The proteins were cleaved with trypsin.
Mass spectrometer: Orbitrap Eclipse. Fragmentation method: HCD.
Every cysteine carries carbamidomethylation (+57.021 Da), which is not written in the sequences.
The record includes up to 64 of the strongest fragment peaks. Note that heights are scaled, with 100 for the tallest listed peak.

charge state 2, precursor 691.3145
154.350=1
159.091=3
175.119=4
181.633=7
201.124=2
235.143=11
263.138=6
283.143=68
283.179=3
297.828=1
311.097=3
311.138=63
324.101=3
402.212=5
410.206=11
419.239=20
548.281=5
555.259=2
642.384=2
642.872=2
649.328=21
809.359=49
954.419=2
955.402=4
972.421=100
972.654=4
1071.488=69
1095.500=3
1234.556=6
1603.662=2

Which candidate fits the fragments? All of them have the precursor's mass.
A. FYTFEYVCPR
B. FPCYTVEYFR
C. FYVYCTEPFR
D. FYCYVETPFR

Best fit: C
For the b and y ions, the match counts are 4 for A, 2 for B, 10 for C and 6 for D.

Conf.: 99%
Identified fragments: y7 972.421 | y8 1071.488 | a2 283.143 | b2 311.138 | y6 809.359 | y5 649.328 | y3 419.239 | b3 410.206 | internal YV-CO 235.143 | y9 1234.556 | internal YV 263.138 | y4 548.281 | y3-NH3 402.212 | y1 175.119 | y7-NH3 955.402 | internal YC 324.101 | y7-H2O 954.419 | b4-H2O 555.259